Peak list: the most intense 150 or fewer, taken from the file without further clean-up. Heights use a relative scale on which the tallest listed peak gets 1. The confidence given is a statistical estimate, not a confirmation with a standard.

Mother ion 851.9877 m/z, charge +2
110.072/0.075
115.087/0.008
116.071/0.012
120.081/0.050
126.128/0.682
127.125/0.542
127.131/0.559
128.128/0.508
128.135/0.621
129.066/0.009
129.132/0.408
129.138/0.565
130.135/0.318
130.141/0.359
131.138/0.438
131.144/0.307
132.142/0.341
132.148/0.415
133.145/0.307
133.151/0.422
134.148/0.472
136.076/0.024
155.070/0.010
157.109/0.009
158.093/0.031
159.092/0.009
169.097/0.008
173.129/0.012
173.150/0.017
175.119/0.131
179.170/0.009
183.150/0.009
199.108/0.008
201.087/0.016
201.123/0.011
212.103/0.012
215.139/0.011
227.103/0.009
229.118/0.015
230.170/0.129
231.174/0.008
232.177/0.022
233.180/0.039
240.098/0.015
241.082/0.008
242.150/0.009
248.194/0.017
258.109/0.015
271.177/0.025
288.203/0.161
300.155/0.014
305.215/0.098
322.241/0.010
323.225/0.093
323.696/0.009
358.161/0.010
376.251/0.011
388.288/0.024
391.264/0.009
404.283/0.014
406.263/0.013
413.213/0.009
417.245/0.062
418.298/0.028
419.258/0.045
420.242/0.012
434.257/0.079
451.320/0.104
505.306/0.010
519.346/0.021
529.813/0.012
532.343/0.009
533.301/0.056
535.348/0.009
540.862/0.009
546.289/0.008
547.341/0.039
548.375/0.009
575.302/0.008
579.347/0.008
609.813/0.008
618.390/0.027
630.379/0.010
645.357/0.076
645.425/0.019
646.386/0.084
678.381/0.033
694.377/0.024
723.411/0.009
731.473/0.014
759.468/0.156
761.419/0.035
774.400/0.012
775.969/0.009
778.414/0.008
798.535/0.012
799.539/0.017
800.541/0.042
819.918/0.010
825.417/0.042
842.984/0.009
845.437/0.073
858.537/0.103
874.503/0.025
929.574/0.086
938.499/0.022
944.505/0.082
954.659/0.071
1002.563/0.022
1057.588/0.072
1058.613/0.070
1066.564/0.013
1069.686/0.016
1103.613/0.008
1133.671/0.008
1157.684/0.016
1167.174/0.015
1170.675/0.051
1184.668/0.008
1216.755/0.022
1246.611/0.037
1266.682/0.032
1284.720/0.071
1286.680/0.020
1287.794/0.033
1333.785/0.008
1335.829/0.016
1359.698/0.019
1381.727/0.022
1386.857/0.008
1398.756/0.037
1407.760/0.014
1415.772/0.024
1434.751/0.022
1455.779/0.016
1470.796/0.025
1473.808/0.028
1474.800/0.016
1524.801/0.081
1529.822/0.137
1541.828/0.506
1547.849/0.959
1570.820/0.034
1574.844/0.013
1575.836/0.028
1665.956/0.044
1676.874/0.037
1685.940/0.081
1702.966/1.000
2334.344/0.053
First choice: [+304.2071]-NNLLVAEVEELR
How sure: confident
Mods: a TMTpro tag on the N-terminus; Monoisotopic mass: 1701.9586 Da; Precursor error: +1.3 ppm; Organism: Python bivittatus; Precursor neutral mass: 1701.961 Da
Explained peaks: 1702.966 (parent), 126.128 (reporter), 128.135 (reporter), 129.138 (reporter), 127.131 (reporter), 127.125 (reporter), 128.128 (reporter), 134.148 (reporter), 131.138 (reporter), 133.151 (reporter), 132.148 (reporter), 129.132 (reporter), 130.141 (reporter), 132.142 (reporter), 130.135 (reporter), 131.144 (reporter), 133.145 (reporter), 288.203 (y2), 759.468 (b4), 175.119 (y1), 858.537 (b5), 305.215 (intact tag), 929.574 (b6), 646.386 (b3), 944.505 (y8), 645.357 (y5), 845.437 (y7), 1057.588 (y9), 1284.720 (y11), 1058.613 (b7), 417.245 (y3), 533.301 (b2), 1170.675 (y10), 419.258 (b1), 1398.756 (b10-NH3), 158.093 (y1-NH3), 618.390 (a3), 271.177 (y2-NH3), 1415.772 (b10), 1157.684 (b8), 731.473 (a4), 300.155 (internal-VAE), 774.400 (y6), 358.161 (internal-EVE), 505.306 (a2), 842.984 (parent-H2O++), 391.264 (a1), 157.109 (y1-H2O), 546.289 (y4)

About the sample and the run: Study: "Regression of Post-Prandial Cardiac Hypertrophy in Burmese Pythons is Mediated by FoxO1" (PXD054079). Species: Python bivittatus. Sample details: material: heart ventricle tissue; mixed: pooled feeding timepoints (TMT multiplex). Digestion protease: trypsin. The peptides were measured on Q Exactive HF-X. Multiply charged fragments may be listed at their singly charged m/z, since the data were charge-deconvoluted.